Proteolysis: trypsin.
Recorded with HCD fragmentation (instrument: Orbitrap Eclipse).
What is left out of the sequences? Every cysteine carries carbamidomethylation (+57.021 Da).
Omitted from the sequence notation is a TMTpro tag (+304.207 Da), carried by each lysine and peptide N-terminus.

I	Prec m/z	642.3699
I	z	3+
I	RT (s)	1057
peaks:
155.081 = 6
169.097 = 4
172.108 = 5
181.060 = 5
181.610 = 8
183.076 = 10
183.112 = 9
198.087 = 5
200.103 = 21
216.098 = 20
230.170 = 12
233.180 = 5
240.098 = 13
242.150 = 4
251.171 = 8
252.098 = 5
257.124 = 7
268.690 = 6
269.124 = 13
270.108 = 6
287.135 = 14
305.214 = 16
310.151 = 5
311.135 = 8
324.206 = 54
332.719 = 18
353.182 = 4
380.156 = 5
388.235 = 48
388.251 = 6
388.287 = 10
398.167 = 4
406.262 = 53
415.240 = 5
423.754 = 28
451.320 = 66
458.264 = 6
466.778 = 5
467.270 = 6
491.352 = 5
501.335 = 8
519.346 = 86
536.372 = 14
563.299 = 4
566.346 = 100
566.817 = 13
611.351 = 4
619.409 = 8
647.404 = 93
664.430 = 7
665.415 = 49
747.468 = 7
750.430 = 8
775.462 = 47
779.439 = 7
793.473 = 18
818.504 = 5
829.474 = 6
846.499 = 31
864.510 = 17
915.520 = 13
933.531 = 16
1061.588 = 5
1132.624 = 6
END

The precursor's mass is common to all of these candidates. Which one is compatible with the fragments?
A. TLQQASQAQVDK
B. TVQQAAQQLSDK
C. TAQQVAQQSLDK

Candidate A.

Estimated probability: 99%
Peaks accounted for: 451.320 y1; 566.346 y2; 665.415 y3; 793.473 y4; 864.510 y5; 406.262 b1; 519.346 b2; 647.404 b3; 775.462 b4; 846.499 b5; 933.531 b6; 1061.588 b7; 1132.624 b8; 324.206 y3-18^2+; 388.235 y4-18^2+; 423.754 y5-18^2+; 566.817 y8-18^2+; 501.335 b2-18; 829.474 b5-17; 915.520 b6-18; 491.352 a2; 619.409 a3; 747.468 a4; 818.504 a5; 172.108 int. QA-28; 198.087 int. SQ-18; 200.103 int. QA; 216.098 int. SQ; 242.150 int. LQ; 257.124 int. QQ; 269.124 int. QAS-18; 287.135 int. QAS; 305.214 intact tag